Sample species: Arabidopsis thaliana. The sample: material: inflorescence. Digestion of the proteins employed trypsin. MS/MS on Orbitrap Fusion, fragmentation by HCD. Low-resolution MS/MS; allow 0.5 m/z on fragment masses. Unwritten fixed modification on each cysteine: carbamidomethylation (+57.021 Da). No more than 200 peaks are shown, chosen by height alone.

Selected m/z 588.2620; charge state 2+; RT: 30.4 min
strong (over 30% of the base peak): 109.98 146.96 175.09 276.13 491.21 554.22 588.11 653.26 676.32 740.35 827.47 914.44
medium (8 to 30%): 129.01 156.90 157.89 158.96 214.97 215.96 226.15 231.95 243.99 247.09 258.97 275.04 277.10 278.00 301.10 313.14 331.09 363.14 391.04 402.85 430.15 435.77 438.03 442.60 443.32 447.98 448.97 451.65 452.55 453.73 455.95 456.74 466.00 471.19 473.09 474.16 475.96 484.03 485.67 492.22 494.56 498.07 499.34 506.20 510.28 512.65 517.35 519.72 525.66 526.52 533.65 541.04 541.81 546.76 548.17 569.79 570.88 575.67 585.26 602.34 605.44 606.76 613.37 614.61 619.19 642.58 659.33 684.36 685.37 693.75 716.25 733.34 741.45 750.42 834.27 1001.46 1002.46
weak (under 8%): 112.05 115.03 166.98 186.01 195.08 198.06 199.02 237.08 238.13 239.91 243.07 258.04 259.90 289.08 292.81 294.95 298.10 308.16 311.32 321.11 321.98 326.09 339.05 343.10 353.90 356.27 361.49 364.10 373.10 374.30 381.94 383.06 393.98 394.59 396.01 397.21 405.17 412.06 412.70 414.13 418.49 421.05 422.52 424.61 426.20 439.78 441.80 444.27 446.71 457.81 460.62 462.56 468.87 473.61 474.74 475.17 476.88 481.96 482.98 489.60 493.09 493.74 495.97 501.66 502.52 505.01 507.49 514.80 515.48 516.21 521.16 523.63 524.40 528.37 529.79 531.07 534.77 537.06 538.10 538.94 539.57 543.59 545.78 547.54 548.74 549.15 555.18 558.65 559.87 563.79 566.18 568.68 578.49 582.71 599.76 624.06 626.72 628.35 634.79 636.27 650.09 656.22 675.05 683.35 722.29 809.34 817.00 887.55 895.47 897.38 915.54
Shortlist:
1. SSSSSSVYDTR (high)
PTMs: none
Chemical formula: C46H74N14O22
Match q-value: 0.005
Measured neutral mass: 1174.509 Da
Residues the ladder does not order: Y8-D9, T10-R11
Labelled peaks: a2 at 146.96; y1 or b2 at 175.09; y2 at 276.13; a4 at 321.11; b4-H2O at 331.09; y4 at 554.22; y4 isotope at 555.18; y5-NH3 at 636.27; y5 at 653.26; y6 at 740.35; y6 isotope at 741.45; y7-H2O at 809.34; y7 at 827.47; y8-NH3 at 897.38; y8 at 914.44; y8 isotope at 915.54; y9 at 1001.46; y9 isotope at 1002.46